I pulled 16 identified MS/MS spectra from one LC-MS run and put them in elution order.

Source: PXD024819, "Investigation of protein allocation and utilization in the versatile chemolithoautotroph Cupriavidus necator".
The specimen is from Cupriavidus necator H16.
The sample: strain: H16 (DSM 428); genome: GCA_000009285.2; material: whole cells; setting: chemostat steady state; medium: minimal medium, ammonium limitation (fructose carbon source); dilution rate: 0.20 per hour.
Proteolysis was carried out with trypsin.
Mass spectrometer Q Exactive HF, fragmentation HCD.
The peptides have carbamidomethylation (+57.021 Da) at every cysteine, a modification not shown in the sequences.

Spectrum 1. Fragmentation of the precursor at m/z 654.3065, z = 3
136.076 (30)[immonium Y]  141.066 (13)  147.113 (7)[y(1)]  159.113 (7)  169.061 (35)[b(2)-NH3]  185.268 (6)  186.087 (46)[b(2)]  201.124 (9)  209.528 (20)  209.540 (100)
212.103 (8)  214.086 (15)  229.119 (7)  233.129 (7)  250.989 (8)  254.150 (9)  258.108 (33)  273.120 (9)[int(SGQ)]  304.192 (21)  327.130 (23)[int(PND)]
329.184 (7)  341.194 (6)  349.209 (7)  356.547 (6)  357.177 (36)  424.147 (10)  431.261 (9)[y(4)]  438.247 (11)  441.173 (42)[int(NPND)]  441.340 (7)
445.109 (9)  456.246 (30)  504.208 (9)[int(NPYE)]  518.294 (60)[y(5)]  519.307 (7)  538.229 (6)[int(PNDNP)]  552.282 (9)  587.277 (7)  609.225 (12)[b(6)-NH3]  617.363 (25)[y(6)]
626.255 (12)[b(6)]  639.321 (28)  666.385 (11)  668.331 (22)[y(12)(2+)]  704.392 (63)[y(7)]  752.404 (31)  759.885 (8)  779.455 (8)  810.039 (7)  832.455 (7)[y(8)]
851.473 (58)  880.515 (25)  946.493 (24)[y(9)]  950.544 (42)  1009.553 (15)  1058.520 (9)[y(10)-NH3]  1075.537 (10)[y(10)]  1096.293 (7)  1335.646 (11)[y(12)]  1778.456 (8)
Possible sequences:
* ANPNDNPYENQSVSGQVK, very high
Precursor mass error: +2.8 ppm | Precursor neutral mass: 1959.898 Da

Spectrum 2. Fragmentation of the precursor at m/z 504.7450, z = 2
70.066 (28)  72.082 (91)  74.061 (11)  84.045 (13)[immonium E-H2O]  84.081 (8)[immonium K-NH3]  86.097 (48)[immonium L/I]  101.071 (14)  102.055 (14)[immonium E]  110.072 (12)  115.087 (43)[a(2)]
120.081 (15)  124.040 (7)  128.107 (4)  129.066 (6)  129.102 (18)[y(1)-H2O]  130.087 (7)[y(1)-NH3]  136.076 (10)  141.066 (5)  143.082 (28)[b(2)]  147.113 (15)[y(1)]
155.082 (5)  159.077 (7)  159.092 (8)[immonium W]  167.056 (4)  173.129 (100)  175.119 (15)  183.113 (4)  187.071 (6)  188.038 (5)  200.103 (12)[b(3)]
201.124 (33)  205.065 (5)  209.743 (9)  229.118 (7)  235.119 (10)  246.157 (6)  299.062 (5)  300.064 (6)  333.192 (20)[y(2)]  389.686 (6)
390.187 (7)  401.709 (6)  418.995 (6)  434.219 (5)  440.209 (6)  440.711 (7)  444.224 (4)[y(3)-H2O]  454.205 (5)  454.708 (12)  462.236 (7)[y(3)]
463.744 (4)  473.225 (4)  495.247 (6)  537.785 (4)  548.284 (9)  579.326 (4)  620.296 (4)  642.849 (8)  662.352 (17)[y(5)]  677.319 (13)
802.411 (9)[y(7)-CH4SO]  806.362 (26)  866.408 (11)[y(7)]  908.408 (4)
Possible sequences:
* AAGM(ox)SLEWK, very high
Precursor mass error: +0.8 ppm | Protein's organism: Cupriavidus necator | Precursor neutral mass: 1007.475 Da

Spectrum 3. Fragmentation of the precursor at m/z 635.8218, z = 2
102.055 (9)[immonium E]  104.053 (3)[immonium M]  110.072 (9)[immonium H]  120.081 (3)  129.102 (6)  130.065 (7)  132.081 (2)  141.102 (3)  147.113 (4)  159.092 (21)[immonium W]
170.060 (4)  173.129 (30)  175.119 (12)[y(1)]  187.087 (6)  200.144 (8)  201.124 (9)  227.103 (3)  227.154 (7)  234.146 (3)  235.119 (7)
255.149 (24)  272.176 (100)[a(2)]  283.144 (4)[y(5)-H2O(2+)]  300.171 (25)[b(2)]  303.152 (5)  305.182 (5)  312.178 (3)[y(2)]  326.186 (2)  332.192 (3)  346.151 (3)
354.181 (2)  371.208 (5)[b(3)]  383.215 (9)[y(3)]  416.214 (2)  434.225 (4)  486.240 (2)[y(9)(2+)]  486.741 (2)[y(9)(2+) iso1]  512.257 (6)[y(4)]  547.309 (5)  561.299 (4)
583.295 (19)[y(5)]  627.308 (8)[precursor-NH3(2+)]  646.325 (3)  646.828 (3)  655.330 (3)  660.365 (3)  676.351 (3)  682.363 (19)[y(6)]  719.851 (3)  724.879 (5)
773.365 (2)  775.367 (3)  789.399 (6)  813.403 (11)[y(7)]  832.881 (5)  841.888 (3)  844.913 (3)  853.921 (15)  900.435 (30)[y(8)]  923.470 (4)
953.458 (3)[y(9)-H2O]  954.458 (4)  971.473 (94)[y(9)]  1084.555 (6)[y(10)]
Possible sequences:
* WIASMVAEAHR, very high
Precursor mass error: +0.2 ppm | Precursor neutral mass: 1269.629 Da
Likely co-fragmented peptide: HPEIVAYRDLDEEDANEIEASK/4 at m/z 636.55, with y(1) 147.11; y(2) 234.15; b(2) 235.12; y(3) 305.18; y(4) 434.23; y(5) 547.31; y(6) 676.35

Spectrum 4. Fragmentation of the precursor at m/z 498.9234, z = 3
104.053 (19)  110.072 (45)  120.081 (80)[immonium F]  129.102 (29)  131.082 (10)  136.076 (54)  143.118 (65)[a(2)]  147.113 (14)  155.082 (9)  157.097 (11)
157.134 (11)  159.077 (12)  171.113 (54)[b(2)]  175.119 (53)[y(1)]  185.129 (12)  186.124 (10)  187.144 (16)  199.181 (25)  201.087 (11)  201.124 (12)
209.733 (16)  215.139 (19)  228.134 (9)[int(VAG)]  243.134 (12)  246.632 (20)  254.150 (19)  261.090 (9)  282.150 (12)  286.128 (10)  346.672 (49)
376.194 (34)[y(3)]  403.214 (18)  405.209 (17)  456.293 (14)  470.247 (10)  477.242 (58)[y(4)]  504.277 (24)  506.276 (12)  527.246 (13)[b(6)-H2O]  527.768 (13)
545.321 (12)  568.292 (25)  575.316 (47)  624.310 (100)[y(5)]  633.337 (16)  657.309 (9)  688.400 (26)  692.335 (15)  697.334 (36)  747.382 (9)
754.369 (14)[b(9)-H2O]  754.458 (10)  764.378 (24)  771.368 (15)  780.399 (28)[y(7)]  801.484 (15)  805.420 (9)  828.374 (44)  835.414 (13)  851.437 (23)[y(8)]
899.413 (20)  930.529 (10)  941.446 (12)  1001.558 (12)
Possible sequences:
* VAEGSTVAGVFTSNR, very high
Precursor mass error: +0.6 ppm | Protein's organism: Cupriavidus necator | Precursor neutral mass: 1493.748 Da

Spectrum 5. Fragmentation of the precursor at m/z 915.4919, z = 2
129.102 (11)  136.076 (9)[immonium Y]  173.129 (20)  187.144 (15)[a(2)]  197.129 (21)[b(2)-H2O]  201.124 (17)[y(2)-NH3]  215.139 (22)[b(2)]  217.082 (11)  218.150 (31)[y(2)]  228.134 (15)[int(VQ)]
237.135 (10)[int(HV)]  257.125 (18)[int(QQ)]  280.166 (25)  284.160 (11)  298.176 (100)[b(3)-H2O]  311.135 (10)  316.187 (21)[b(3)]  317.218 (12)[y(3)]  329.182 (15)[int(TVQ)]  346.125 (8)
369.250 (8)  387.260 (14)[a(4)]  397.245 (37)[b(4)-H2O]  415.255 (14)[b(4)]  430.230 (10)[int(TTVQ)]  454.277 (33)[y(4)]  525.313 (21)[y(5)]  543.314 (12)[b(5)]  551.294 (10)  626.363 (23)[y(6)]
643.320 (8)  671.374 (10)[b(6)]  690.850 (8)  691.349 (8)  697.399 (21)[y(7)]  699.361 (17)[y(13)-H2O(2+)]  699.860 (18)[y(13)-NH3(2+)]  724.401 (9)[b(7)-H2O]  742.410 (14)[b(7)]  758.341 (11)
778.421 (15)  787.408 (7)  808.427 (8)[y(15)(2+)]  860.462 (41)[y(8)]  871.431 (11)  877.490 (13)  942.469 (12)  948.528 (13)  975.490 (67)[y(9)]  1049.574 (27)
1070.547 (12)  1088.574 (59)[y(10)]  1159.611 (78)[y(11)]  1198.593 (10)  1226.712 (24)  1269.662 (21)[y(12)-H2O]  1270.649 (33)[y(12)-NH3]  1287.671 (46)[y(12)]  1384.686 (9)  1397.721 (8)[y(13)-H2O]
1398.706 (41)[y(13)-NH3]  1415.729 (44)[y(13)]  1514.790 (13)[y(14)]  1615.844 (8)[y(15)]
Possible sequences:
* ITTVQQAIDYATAHVKA, very high
Precursor mass error: +0.5 ppm | Protein's organism: Cupriavidus necator | Precursor neutral mass: 1828.969 Da

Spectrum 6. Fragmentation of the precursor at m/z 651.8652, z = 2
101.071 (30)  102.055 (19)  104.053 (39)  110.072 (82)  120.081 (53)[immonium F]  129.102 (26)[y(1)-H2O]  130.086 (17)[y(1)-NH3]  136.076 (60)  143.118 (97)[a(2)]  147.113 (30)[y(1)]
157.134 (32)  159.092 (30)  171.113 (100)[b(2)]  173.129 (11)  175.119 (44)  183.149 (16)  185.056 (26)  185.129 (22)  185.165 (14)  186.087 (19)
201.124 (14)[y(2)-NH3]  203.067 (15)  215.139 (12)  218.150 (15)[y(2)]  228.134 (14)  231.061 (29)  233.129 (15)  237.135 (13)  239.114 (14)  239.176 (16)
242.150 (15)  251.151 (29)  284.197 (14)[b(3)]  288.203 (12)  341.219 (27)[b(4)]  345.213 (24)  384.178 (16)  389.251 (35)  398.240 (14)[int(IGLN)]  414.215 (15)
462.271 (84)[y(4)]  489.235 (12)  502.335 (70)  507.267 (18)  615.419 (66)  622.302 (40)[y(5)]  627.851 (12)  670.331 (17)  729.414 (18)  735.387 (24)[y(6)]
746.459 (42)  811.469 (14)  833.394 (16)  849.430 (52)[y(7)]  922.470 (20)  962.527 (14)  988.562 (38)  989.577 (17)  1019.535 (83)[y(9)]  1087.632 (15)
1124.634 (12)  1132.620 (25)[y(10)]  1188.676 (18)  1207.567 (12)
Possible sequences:
* AVIGLNLCPFAK, very high
Precursor mass error: -0.6 ppm | Protein's organism: Cupriavidus necator | Precursor neutral mass: 1301.716 Da

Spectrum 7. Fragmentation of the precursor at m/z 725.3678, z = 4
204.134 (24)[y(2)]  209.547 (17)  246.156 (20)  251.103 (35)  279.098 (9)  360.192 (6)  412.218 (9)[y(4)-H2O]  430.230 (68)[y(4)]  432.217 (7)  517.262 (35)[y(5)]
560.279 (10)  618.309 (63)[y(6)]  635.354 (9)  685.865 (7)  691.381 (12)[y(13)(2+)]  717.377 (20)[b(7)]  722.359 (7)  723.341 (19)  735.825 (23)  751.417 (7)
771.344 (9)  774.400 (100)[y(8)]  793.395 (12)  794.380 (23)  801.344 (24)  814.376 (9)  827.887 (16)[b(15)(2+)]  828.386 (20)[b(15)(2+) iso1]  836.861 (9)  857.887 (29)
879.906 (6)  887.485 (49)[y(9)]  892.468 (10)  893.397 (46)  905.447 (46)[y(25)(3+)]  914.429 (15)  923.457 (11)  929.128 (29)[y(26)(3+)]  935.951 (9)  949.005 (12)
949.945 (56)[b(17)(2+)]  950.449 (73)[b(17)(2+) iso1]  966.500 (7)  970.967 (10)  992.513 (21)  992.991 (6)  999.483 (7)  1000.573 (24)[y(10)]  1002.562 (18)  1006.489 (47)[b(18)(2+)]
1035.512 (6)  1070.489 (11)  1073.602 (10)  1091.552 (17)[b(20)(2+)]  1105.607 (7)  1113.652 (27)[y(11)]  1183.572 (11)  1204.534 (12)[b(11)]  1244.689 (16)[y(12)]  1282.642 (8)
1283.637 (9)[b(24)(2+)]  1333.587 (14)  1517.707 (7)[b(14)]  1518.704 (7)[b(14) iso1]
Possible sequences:
* IASTMGRDEGWLAEHMLILGVTSPEGK, very high
Precursor mass error: +0.2 ppm | Protein's organism: Cupriavidus necator | Precursor neutral mass: 2897.442 Da

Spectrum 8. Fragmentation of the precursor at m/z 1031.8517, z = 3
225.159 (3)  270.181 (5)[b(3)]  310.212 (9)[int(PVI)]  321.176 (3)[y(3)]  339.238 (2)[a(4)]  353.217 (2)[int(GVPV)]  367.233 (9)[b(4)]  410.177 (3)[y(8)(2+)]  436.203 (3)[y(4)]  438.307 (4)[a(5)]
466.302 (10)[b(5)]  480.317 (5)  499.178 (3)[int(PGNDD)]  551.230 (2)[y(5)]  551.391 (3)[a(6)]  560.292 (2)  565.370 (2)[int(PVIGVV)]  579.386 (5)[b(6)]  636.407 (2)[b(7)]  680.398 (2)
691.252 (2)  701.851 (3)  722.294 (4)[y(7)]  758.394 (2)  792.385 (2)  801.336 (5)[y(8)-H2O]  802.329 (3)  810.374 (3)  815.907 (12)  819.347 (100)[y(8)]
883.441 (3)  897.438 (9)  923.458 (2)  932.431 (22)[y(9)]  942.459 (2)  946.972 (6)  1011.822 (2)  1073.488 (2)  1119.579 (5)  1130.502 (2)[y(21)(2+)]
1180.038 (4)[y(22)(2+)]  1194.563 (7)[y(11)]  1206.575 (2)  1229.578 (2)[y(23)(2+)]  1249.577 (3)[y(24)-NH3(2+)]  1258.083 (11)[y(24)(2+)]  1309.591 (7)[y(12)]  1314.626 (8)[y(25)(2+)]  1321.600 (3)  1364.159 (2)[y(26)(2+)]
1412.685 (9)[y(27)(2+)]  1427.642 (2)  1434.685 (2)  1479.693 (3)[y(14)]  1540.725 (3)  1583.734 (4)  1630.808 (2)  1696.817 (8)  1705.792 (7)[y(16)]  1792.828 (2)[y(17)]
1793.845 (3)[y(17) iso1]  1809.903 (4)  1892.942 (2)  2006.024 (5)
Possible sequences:
* LGVPVIGVVDTNHSPEGIDYVIPGNDDSSK, very high
Precursor mass error: +1.0 ppm | Protein's organism: Cupriavidus necator | Precursor neutral mass: 3092.533 Da

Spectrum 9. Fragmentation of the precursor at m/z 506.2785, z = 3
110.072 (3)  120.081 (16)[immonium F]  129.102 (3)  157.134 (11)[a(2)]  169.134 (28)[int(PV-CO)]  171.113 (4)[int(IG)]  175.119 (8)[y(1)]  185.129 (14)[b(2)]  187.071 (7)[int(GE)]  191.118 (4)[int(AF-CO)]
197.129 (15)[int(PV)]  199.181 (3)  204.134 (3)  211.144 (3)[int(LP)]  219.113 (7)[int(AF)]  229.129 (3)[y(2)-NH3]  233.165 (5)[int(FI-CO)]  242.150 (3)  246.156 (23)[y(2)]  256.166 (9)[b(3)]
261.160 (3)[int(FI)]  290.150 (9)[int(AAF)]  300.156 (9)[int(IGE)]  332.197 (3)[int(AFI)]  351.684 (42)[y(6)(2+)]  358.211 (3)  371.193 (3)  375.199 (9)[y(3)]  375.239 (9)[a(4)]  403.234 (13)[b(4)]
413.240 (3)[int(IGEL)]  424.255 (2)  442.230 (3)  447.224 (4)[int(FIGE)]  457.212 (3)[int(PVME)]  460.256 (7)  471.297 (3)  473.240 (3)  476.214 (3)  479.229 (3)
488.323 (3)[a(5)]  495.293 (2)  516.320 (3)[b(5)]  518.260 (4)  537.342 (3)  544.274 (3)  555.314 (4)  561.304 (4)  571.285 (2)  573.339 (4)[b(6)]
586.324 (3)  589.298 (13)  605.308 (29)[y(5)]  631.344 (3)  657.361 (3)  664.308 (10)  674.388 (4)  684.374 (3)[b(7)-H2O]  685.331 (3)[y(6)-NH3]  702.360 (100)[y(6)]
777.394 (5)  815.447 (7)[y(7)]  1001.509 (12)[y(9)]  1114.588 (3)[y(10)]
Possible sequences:
* IAAFIGELPVMEAR, very high
Precursor mass error: +1.1 ppm | Precursor neutral mass: 1515.814 Da

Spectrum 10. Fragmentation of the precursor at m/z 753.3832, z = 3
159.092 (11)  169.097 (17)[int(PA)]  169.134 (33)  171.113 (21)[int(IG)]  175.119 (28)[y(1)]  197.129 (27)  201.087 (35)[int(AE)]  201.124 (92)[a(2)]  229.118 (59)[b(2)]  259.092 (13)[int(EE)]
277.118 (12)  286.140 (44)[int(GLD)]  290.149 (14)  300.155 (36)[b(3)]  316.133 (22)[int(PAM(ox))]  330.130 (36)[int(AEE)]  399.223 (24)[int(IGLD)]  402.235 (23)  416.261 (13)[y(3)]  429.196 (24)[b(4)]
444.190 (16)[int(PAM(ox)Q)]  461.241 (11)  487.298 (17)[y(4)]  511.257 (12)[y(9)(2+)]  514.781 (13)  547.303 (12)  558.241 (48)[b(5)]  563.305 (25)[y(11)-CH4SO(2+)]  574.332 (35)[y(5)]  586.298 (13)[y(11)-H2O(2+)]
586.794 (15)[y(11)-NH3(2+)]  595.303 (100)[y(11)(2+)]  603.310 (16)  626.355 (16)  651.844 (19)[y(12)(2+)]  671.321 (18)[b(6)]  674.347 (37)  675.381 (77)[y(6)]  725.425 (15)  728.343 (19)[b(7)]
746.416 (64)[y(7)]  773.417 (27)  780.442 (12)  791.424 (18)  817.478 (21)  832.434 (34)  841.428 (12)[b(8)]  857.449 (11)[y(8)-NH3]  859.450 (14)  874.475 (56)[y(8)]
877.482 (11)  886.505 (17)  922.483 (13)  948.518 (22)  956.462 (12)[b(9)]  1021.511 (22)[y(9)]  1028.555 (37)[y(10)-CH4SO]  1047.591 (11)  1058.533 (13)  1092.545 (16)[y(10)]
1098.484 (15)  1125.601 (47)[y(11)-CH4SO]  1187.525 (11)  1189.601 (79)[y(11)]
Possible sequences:
* DIAEEIGLDLPAM(ox)QATSAQLR, very high
Precursor mass error: +0.8 ppm | Protein's organism: Cupriavidus necator | Precursor neutral mass: 2257.128 Da

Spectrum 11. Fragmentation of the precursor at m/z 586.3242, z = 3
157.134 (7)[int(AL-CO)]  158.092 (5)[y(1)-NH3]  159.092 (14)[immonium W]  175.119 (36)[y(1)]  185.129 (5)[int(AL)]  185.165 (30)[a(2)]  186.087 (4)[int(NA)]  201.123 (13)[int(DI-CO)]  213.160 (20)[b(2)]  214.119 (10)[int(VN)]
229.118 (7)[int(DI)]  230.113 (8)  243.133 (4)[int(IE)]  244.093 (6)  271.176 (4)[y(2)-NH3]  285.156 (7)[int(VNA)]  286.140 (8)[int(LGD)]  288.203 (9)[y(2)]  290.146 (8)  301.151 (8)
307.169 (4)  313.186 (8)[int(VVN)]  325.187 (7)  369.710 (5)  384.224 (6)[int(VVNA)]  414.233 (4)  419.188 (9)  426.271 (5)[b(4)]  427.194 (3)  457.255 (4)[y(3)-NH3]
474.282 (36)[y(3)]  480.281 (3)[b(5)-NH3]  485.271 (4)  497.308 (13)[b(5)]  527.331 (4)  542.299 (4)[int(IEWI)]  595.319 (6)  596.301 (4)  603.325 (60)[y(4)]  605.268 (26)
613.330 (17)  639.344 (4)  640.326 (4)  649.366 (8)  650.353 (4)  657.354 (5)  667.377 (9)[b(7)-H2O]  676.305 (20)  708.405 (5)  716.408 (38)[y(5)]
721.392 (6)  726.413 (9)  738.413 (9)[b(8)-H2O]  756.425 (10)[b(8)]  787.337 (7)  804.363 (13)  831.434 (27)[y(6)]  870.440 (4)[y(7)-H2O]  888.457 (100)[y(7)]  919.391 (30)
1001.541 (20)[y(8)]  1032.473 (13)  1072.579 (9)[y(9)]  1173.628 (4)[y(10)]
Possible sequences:
* LVVNASTALGDIEWIR, very high
Precursor mass error: -0.7 ppm | Protein's organism: Cupriavidus necator | Precursor neutral mass: 1755.951 Da

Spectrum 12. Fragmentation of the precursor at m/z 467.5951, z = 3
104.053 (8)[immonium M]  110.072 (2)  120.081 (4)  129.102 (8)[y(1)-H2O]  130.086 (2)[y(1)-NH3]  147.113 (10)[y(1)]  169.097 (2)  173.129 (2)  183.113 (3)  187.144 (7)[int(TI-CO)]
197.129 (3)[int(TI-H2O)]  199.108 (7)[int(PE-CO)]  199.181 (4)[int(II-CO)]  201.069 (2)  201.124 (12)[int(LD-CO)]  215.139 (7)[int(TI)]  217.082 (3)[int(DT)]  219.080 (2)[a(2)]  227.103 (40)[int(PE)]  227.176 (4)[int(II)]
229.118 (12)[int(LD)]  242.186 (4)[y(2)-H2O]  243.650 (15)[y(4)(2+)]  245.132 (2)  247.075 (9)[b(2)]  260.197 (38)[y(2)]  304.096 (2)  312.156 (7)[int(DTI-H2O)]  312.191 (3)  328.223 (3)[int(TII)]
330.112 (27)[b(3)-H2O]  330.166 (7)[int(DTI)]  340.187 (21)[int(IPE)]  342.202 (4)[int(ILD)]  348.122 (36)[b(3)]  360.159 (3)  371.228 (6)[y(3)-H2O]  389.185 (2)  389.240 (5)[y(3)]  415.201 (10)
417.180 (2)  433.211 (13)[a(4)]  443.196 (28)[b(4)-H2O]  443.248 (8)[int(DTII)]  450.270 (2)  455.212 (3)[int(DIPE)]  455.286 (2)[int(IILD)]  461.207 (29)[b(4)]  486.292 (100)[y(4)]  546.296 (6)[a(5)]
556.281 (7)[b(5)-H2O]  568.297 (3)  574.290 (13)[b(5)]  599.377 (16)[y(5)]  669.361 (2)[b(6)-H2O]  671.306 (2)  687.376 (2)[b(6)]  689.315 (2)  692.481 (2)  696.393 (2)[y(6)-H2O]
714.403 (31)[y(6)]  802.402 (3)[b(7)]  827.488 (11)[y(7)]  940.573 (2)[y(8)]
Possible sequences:
* MDTIILDIPEIK, very high
Precursor mass error: +0.2 ppm | Protein's organism: Cupriavidus necator | Precursor neutral mass: 1399.763 Da

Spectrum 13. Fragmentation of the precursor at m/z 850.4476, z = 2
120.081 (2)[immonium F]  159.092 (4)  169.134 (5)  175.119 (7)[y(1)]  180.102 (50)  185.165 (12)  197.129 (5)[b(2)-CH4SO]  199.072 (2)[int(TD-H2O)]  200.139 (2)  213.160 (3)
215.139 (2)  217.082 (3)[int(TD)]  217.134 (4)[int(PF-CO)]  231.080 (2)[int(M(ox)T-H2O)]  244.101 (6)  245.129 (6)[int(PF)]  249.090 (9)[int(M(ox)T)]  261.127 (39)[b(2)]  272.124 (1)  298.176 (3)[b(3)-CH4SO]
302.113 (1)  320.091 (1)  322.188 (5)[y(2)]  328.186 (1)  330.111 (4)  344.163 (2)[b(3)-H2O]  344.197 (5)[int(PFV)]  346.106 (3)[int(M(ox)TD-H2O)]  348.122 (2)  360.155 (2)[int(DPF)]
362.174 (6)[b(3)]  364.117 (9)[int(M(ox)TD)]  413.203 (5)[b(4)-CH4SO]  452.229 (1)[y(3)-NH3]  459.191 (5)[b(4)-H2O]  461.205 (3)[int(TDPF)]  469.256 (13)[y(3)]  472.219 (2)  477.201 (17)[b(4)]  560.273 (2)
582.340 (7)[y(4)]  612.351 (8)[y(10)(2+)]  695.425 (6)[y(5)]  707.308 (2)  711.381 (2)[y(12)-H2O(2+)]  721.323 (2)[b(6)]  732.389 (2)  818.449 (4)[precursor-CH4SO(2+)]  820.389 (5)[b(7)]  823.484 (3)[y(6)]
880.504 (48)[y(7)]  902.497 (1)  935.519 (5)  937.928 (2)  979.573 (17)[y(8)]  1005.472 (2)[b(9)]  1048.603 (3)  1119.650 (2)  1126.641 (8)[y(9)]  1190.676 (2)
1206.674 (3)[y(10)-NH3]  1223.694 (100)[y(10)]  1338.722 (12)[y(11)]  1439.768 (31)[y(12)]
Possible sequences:
* IM(ox)TDPFVGQLIFFR, very high
Precursor mass error: +0.2 ppm | Protein's organism: Cupriavidus necator | Precursor neutral mass: 1698.881 Da

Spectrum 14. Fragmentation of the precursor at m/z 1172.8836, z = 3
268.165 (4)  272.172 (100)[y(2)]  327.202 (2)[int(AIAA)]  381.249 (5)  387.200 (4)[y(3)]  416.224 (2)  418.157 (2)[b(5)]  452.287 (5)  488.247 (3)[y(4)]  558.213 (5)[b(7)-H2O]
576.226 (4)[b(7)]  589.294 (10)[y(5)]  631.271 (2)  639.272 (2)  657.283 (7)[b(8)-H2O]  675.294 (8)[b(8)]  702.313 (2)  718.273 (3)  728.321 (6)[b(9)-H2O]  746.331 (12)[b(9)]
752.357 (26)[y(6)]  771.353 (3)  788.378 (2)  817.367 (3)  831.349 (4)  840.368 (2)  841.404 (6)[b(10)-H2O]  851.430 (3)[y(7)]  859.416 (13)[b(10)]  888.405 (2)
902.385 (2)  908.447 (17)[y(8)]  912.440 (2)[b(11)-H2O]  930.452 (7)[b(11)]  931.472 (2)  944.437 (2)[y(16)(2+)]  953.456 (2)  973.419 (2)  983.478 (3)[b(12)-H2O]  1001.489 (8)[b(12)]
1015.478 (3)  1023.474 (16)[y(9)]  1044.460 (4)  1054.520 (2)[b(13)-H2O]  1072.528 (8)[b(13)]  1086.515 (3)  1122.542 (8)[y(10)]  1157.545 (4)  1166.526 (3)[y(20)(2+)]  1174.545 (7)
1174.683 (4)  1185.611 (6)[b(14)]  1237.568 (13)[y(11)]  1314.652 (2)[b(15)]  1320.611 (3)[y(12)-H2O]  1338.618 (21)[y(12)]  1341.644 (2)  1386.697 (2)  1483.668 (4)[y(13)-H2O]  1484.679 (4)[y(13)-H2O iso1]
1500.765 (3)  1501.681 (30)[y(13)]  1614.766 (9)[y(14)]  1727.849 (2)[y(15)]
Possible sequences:
* GGSDTSAVAIAAAIEADECLIYTDVDGVYTTDPR, very high
Precursor mass error: +1.1 ppm | Protein's organism: Cupriavidus necator | Precursor neutral mass: 3515.629 Da

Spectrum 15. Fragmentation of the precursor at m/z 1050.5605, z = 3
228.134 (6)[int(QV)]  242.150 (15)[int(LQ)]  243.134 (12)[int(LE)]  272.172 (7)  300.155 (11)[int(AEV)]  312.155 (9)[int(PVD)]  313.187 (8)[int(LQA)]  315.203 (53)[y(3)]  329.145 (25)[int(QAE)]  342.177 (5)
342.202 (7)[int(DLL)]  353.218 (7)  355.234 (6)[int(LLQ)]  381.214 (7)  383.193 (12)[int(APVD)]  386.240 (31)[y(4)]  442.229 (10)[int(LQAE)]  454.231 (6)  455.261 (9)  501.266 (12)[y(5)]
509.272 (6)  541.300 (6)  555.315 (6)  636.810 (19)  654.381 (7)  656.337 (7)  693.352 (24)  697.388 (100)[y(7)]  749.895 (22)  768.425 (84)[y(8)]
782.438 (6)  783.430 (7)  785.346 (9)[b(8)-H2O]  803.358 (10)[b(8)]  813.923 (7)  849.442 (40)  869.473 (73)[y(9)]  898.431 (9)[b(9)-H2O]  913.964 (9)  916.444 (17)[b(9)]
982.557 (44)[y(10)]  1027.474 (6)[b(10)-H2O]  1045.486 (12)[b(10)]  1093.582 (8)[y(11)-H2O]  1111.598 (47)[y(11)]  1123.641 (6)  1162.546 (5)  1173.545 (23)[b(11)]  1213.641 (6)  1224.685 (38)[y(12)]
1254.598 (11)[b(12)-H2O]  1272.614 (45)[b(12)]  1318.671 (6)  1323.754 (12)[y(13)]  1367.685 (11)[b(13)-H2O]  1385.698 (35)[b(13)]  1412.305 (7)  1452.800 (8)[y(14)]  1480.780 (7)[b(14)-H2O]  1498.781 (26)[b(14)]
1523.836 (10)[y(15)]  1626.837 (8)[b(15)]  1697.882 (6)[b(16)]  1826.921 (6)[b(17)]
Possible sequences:
* MGTGVEDLLEQVLLQAEVLELTAPVDAPAK, very high
Precursor mass error: +0.6 ppm | Protein's organism: Cupriavidus necator | Precursor neutral mass: 3148.660 Da

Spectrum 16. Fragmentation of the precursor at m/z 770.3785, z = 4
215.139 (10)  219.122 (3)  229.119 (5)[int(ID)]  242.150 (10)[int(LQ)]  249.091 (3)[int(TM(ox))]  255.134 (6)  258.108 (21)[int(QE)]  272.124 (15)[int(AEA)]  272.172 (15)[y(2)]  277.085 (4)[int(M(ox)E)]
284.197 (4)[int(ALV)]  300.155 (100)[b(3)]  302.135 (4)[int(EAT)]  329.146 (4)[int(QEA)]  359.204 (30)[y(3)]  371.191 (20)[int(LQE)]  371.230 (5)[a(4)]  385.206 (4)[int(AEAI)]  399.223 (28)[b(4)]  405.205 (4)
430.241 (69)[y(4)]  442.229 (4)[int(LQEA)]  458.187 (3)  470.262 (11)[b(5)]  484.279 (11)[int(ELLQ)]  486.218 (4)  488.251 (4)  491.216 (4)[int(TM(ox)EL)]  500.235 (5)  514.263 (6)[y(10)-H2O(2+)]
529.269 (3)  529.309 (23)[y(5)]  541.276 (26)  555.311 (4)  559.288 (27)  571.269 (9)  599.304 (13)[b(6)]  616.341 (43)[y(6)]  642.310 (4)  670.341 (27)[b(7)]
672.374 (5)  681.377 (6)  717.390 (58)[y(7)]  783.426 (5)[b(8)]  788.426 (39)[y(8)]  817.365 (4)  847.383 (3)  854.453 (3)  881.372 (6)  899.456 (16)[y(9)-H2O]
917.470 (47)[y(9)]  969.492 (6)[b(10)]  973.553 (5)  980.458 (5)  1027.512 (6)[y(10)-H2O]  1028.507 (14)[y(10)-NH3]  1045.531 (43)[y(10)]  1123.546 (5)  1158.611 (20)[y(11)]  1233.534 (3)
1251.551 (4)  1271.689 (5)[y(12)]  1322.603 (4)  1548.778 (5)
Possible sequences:
* DALVAEAIDAAFDQTM(ox)ELLQEATSVASPR, very high
Precursor mass error: -0.5 ppm | Precursor neutral mass: 3077.485 Da